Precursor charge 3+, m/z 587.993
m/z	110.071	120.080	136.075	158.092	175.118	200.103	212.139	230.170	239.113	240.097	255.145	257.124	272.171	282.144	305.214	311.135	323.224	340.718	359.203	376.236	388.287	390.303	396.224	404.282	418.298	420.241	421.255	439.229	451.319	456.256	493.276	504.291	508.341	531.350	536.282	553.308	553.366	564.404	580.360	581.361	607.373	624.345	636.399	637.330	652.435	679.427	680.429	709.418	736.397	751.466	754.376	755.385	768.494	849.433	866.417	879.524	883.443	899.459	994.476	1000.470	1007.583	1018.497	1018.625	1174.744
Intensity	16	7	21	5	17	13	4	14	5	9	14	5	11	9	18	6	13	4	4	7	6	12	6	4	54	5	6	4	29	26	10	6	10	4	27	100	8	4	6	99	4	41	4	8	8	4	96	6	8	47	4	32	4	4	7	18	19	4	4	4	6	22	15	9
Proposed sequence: [TMTpro]-LYVAQQMAPPSPR (0.99)
Modifications: a TMTpro tag on the N-terminus
Theoretical neutral mass: 1760.9568 Da
Bond coverage: 12 of 12
Precursor neutral mass: 1760.957 Da
Order taken from the database: none
Peak identities: 136.075 = imm. Y; 158.092 = y1-NH3; 175.118 = y1; 200.103 = int. AQ; 255.145 = y2-NH3; 257.124 = int. QQ; 272.171 = y2; 282.144 = int. PPS; 305.214 = intact tag; 359.203 = y3; 390.303 = a1; 418.298 = b1; 439.229 = y4-NH3; 456.256 = y4; 536.282 = y5-NH3; 553.308 = y5; 553.366 = a2; 581.361 = b2; 624.345 = y6; 652.435 = a3; 680.429 = b3; 751.466 = b4; 755.385 = y7; 866.417 = y8-NH3; 879.524 = b5; 883.443 = y8; 994.476 = y9-NH3; 1007.583 = b6

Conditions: Taxonomy: Mus musculus. Experimental condition: material: chondrocytes; extract: total protein (unenriched); fraction: 01. Peptides were generated by digestion with trypsin. Acquisition instrument: Orbitrap Fusion Lumos.